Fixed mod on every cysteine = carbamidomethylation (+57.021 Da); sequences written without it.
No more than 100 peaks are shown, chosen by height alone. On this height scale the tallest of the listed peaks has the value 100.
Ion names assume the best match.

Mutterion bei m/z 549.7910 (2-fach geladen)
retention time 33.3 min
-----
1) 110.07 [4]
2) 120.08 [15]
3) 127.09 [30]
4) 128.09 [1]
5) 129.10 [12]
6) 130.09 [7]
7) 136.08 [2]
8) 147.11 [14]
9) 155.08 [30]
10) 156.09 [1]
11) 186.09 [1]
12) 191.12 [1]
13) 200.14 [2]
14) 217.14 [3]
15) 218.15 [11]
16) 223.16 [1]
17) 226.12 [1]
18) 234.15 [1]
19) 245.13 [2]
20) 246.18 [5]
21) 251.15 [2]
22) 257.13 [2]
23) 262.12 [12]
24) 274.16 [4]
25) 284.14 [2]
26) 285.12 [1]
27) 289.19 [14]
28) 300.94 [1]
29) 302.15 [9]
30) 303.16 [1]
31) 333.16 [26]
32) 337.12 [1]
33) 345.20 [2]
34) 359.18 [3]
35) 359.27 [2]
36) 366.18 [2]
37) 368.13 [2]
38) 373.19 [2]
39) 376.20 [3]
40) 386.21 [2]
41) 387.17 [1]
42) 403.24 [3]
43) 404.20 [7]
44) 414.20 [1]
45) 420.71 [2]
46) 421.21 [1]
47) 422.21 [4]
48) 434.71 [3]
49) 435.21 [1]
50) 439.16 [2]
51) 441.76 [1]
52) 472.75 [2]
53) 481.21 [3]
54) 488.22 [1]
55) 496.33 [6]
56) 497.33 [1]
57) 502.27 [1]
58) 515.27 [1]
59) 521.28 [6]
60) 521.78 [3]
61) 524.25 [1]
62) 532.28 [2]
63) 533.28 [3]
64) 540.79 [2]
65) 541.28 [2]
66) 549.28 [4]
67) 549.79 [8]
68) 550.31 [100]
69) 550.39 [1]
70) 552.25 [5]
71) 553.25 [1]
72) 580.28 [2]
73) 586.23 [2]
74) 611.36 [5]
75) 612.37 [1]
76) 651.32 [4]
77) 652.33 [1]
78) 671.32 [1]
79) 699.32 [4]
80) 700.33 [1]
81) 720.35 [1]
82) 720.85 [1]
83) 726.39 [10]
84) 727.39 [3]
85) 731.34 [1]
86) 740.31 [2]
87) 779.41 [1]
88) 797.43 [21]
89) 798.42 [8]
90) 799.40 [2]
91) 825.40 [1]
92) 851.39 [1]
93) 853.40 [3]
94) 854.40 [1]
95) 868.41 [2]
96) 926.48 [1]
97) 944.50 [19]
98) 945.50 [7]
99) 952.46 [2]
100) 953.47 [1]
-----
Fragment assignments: y1 (147.11); y2 (246.18); y3 (359.27); y4 (496.33); y5 (611.36); y6 (726.39); y7 (797.43); y8 (944.50); y8^2 (472.75); y9^2 (521.28); b2 (155.08); b3 (302.15); b4 (373.19); b5 (488.22); b7 (740.31); b8 (853.40); b9 (952.46); y1-18 (129.10); y1-17 (130.09); y7-18 (779.41); y8-18 (926.48); b3-18 (284.14); a2 (127.09); a3 (274.16); a4 (345.20); a8 (825.40); precursor-18^2 (540.79); precursor-17^2 (541.28); precursor^2 (549.79); internal PF-28 (217.14); internal HL-28 (223.16); internal PF (245.13); internal HL (251.15); internal DHL (366.18); internal DDH (368.13); internal ADDH (439.16); internal DDHL (481.21); H immonium (110.07); F immonium (120.08); a2 M+1 (128.09); b2 M+1 (156.09); b3 M+1 (303.16); y4 M+1 (497.33); y9^2 M+1 (521.78); y5 M+1 (612.37); y6 M+1 (727.39); b8 M+1 (854.40); y8 M+1 (945.50); b9 M+1 (953.47)
Peptide call: GPFADDHLVK [99%]
Modifications: none
Order taken from the database: none

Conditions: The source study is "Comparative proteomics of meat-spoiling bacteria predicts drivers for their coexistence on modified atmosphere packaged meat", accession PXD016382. Recorded for this sample: material: bacterial cells; medium: meat simulation medium; time: exponential growth phase. Peptides were generated by digestion with trypsin. MS instrument: Q Exactive HF-X | fragmentation: HCD.